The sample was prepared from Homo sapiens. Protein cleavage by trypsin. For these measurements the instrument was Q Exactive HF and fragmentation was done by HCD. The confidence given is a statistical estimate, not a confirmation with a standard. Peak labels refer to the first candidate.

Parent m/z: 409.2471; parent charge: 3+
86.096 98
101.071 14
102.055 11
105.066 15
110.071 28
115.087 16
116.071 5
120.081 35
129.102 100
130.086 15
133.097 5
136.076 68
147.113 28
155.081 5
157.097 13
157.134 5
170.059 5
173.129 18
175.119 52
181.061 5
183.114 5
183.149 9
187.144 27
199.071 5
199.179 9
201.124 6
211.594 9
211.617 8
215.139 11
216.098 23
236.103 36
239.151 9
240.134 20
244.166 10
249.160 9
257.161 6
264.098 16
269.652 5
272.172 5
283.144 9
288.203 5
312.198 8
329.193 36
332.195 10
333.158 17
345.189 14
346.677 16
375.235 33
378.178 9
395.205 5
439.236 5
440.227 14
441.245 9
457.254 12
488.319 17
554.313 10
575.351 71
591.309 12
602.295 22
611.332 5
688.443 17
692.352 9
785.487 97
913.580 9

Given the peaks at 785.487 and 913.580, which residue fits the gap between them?
Observed difference: 128.093. Matching residue: lysine (K). Residue mass: 128.095.

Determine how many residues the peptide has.
11 amino acid residues.

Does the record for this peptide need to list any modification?
No reportable modification.

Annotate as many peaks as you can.
86.096 imm L/I; 785.487 y7; 575.351 y5; 175.119 y1; 375.235 y3; 488.319 y4; 101.071 imm Q; 157.097 a2; 441.245 b4; 913.580 y8; 257.161 y2-17; 269.652 b5(2+)

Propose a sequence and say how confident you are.
PSQKPLSITVR (prob. 0.99)

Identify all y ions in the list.
y1, y3, y4, y5, y7 and y8.